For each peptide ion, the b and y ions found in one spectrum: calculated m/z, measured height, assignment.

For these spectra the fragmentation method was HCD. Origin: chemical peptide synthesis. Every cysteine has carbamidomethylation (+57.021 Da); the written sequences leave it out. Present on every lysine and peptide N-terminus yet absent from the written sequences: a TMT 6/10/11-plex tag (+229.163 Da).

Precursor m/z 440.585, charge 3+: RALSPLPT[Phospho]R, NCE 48
{193.639, 1.000} (b1²⁺);
{175.119, 0.900} (y1);
{329.216, 0.730} (b4²⁺);
{229.158, 0.310} (b2²⁺);
{377.742, 0.220} (b5²⁺);
{285.700, 0.200} (b3²⁺);
{386.271, 0.200} (b1);
{457.308, 0.120} (b2);
{434.284, 0.100} (b6²⁺);
{657.424, 0.090} (b4);
{570.393, 0.080} (b3);
{754.477, 0.020} (b5)

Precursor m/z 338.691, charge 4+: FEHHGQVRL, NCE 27
{643.340, 1.000} (b3);
{377.239, 0.942} (b1);
{387.271, 0.846} (y3);
{260.805, 0.769} (b4³⁺);
{288.203, 0.750} (y2);
{506.281, 0.711} (b2);
{419.214, 0.404} (b5²⁺);
{390.703, 0.308} (b4²⁺);
{355.209, 0.250} (y6²⁺);
{572.352, 0.250} (y5);
{423.738, 0.212} (y7²⁺);
{483.243, 0.173} (b6²⁺);
{322.174, 0.135} (b3²⁺);
{407.554, 0.115} (b8³⁺);
{515.330, 0.115} (y4);
{709.410, 0.115} (y6);
{322.498, 0.077} (b6³⁺);
{132.102, 0.058} (y1);
{279.812, 0.038} (b5³⁺);
{488.260, 0.038} (y8²⁺);
{532.777, 0.038} (b7²⁺);
{282.828, 0.019} (y7³⁺)

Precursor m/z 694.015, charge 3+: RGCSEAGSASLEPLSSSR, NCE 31
{646.352, 1.000} (y6);
{717.846, 0.920} (b12²⁺);
{596.783, 0.490} (b10²⁺);
{775.394, 0.320} (y7);
{553.267, 0.290} (b9²⁺);
{653.325, 0.270} (b11²⁺);
{975.511, 0.260} (y9);
{517.748, 0.240} (b8²⁺);
{323.680, 0.210} (y6²⁺);
{888.479, 0.170} (y8);
{410.203, 0.160} (b5²⁺);
{436.215, 0.120} (y4);
{474.232, 0.100} (b7²⁺);
{445.721, 0.090} (b6²⁺);
{1046.548, 0.090} (y10);
{1192.558, 0.070} (b10);
{1434.684, 0.070} (b12);
{549.299, 0.060} (y5);
{1105.526, 0.060} (b9);
{1190.601, 0.060} (y12);
{175.119, 0.050} (y1);
{766.372, 0.040} (b13²⁺);
{822.914, 0.040} (b14²⁺);
{890.435, 0.040} (b6);
{947.457, 0.040} (b7);
{1034.489, 0.040} (b8);
{1133.580, 0.040} (y11);
{1261.638, 0.040} (y13);
{349.183, 0.030} (y3);
{819.398, 0.030} (b5);
{1305.642, 0.030} (b11);
{262.151, 0.020} (y2);
{866.430, 0.020} (b15²⁺);
{953.462, 0.020} (b17²⁺);
{302.165, 0.010} (b3²⁺);
{345.681, 0.010} (b4²⁺);
{386.271, 0.010} (b1);
{695.844, 0.010} (y14²⁺)

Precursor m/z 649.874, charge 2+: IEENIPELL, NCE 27
{828.466, 1.000} (b5);
{471.281, 0.410} (y4);
{1054.562, 0.320} (b7);
{715.382, 0.220} (b4);
{245.186, 0.140} (y2);
{827.451, 0.030} (y7);
{601.339, 0.020} (b3);
{1167.646, 0.020} (b8);
{132.102, 0.010} (y1)

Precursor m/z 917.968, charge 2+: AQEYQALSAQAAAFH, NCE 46
{156.077, 1.000} (y1);
{558.308, 0.670} (b3);
{849.430, 0.430} (b5);
{721.372, 0.340} (b4);
{920.468, 0.310} (b6);
{429.266, 0.260} (b2);
{301.207, 0.220} (b1);
{303.145, 0.120} (y2);
{1033.552, 0.070} (b7);
{1120.584, 0.040} (b8);
{374.182, 0.030} (y3);
{445.219, 0.020} (y4);
{1191.621, 0.010} (b9)

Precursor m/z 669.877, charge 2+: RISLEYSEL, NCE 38
{414.761, 1.000} (b5²⁺);
{604.330, 0.800} (b8²⁺);
{539.808, 0.540} (b7²⁺);
{828.514, 0.540} (b5);
{496.292, 0.440} (b6²⁺);
{132.102, 0.200} (y1);
{991.577, 0.150} (b6);
{386.271, 0.120} (b1);
{1078.609, 0.100} (b7);
{699.471, 0.080} (b4);
{261.145, 0.060} (y2);
{1207.652, 0.060} (b8);
{350.239, 0.050} (b4²⁺);
{348.177, 0.040} (y3);
{586.387, 0.040} (b3);
{499.355, 0.030} (b2)

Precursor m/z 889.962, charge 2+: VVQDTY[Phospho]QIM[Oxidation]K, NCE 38
{329.239, 1.000} (b1);
{428.307, 0.570} (b2);
{671.393, 0.550} (b4);
{376.276, 0.450} (y1);
{556.366, 0.290} (b3);
{1143.528, 0.160} (b7);
{772.440, 0.140} (b5);
{523.311, 0.120} (y2);
{1256.613, 0.100} (b8);
{1015.470, 0.080} (b6);
{636.395, 0.040} (y3);
{1108.531, 0.030} (y6);
{764.454, 0.020} (y4);
{1223.558, 0.020} (y7);
{1450.685, 0.020} (y9)

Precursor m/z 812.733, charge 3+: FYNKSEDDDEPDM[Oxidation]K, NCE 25
{786.883, 1.000} (b9²⁺);
{957.444, 0.667} (b12²⁺);
{671.856, 0.556} (b7²⁺);
{729.369, 0.556} (b8²⁺);
{851.404, 0.556} (b10²⁺);
{523.311, 0.333} (y2);
{864.433, 0.333} (y5);
{735.391, 0.222} (y4);
{979.460, 0.222} (y6);
{1094.487, 0.222} (y7);
{614.342, 0.111} (b6²⁺);
{1030.480, 0.111} (y13²⁺)

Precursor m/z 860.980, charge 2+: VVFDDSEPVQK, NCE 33
{329.239, 1.000} (b1);
{700.456, 0.910} (y4);
{428.307, 0.630} (b2);
{376.276, 0.500} (y1);
{805.429, 0.460} (b5);
{690.402, 0.410} (b4);
{504.334, 0.380} (y2);
{1021.504, 0.340} (b7);
{916.530, 0.320} (y6);
{1031.557, 0.200} (y7);
{1293.652, 0.190} (y9);
{575.375, 0.170} (b3);
{1392.721, 0.170} (y10);
{829.498, 0.110} (y5);
{1146.584, 0.110} (y8);
{892.461, 0.090} (b6);
{1217.625, 0.080} (b9);
{1345.684, 0.050} (b10);
{603.403, 0.040} (y3);
{1118.557, 0.040} (b8)